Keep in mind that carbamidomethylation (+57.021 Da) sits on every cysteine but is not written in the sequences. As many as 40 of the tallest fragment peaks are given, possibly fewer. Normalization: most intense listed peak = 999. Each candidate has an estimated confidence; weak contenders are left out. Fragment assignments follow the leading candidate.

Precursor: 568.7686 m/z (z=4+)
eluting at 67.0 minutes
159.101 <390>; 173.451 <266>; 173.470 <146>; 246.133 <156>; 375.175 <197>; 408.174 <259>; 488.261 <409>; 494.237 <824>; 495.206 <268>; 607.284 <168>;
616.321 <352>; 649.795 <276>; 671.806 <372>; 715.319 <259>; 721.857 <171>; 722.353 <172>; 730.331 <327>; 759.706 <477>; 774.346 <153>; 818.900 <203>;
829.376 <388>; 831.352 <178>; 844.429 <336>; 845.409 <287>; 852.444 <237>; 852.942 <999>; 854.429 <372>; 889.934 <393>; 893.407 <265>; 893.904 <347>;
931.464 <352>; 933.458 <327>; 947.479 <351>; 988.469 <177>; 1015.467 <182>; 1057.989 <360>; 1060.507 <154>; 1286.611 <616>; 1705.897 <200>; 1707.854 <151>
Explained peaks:
mz,ion
947.479,y8
159.101,z1 +R
246.133,z2 +S
375.175,z3 +E
488.261,z4 +L
616.321,z5 +Q
844.429,z7 +VE
931.464,z8 +S
1060.507,z9 +E
1286.611,z11 +EP
721.857,z12^2 +R
818.900,z14^2 +HG
889.934,z16^2 +AA
933.458,z17^2 +S
408.174,c3 +QMM
495.206,c4 +S
774.346,c7 +AAH
831.352,c8 +G
494.237,c9^2 +R
607.284,c11^2 +EP
671.806,c12^2 +E
715.319,c13^2 +S
829.376,c15^2 +VE
893.407,c16^2 +Q
1057.989,c19^2 +LES
722.353,z12^2 isotope
893.904,c16^2 isotope
Match: QMMSAAHGREPESVEQLESR 99%
Mods: none | Calculated mass: 2271.0372 Da | Intensity explained: 67% | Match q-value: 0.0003 | Order not shown by the fragments: Q1-M3, E10-P11, V14-E15

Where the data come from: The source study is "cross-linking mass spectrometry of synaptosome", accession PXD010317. Source organism: Mus musculus. Sample conditions: run type: fraction series; strain: C57BL/6; material: cerebellum; extract: synaptosome fraction; treatment: DSSO cross-linking; fraction: SCX fraction 19. The peptides result from digestion with trypsin. The measurements used LTQ Orbitrap Elite as the mass spectrometer and ETD for fragmentation.